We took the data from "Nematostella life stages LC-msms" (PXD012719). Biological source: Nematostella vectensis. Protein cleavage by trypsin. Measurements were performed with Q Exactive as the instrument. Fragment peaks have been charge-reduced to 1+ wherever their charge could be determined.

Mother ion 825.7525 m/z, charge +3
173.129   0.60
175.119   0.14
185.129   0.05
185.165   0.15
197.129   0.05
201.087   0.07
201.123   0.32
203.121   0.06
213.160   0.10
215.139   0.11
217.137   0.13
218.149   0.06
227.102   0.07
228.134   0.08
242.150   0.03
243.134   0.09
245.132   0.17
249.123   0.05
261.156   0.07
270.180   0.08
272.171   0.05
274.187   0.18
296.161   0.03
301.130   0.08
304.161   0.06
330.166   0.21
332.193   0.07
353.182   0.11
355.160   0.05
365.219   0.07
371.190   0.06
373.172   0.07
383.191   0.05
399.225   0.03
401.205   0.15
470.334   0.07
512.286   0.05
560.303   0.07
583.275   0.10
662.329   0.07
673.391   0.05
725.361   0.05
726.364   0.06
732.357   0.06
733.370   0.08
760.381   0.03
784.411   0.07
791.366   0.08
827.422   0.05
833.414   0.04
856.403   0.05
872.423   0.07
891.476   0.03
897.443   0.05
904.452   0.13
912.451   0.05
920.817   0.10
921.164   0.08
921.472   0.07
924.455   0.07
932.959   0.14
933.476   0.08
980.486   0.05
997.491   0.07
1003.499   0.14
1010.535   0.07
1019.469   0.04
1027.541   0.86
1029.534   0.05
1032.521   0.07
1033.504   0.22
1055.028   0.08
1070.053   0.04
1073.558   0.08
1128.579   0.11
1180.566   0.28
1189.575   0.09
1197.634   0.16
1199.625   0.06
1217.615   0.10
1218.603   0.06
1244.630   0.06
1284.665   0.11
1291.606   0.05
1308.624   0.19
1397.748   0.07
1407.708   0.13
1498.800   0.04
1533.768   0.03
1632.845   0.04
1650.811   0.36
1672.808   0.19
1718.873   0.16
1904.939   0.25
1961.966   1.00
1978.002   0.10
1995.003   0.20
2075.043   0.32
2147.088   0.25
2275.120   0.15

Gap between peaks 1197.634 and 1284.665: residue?
Gap 87.031: serine (S), residue mass 87.032.

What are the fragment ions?
y2 +AK = 218.149, y3 +F = 365.219, y4 +F = 512.286, y10 = 1197.634, y11 +S = 1284.665, y12 +L = 1397.748, y13 +T = 1498.800, y15 +GY = 1718.873, y16(2+) +E = 924.455, y17 +G = 1904.939, y18 +G = 1961.966, y19 +L = 2075.043, y20(2+) +A = 1073.558, y21 +E = 2275.120, b2 +SL = 201.123, b3 +E = 330.166, b4 +A = 401.205, b4-18 = 383.191, a2 = 173.129, int. LGG = 228.134, int. ALG = 242.150, int. EALG = 371.190, int. TLSP = 399.225

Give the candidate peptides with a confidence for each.
* SLEALGGEGYTLSPDKTMLFFAK: 0.99

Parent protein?
Dipeptidyl-peptidase IV (NEMVEDRAFT_v1g197301, A7RHS0), residues 365 to 387.

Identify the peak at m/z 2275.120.
The peak at m/z 2275.120 is assigned to y21, which represents the last 21 residues (EALGGEGYTLSPDKTMLFFAK), charge 1+.

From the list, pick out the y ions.
y2, y3, y4, y10, y11, y12, y13, y15, y16, y17, y18, y19, y20 and y21.